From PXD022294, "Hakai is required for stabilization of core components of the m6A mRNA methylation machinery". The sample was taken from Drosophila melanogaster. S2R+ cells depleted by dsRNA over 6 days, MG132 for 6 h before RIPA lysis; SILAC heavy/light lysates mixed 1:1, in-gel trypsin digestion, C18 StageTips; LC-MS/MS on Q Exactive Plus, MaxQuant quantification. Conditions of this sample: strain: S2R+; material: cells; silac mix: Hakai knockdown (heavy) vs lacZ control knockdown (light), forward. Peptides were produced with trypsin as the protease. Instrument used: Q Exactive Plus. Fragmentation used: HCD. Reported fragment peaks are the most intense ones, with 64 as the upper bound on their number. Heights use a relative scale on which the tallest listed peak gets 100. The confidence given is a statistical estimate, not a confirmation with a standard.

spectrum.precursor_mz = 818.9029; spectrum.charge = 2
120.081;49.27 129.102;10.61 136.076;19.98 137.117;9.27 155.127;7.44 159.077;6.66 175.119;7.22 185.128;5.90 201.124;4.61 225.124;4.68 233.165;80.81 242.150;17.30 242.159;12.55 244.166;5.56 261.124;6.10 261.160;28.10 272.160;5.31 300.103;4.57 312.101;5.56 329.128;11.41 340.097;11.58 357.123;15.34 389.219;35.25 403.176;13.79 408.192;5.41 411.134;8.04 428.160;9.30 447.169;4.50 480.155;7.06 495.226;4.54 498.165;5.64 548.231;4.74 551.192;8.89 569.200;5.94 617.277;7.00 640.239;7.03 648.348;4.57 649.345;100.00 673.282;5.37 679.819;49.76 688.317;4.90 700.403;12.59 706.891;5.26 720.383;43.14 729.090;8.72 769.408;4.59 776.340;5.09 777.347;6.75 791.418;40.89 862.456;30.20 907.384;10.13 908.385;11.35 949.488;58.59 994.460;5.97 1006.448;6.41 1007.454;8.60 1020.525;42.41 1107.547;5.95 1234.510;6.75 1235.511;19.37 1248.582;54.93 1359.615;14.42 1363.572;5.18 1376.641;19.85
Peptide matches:
1. FIQC(nem)ASAAAPYFSK(+8) - 99%
Formula: C70[13C]6H109N15[15N]2O21S; Theoretical neutral mass: 1635.7847 Da; Mass error: +4.0 ppm; Bonds covered: 11 of 13; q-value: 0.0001; Protein's organism: Drosophila melanogaster; Observed mass: 1635.791 Da
Ion assignments:
120.08: immonium F
136.08: immonium Y
137.12: y1-H2O
155.13: y1
159.08: int(AS)
233.17: a2
242.15: int(IQ)
242.16: y2
261.12: int(PY)
261.16: b2
300.10: int(C(nem)A)
329.13: int(QC(nem)-CO)
357.12: int(QC(nem))
389.22: b3
408.19: int(PYF)
428.16: int(QC(nem)A)
495.23: int(PYFS)
617.28: b4
649.35: y5
679.82: y12-H2O++
688.32: b5
720.38: y6
791.42: y7
862.46: y8
949.49: y9
1020.53: y10
1248.58: b11
1359.62: y12-NH3
1376.64: y12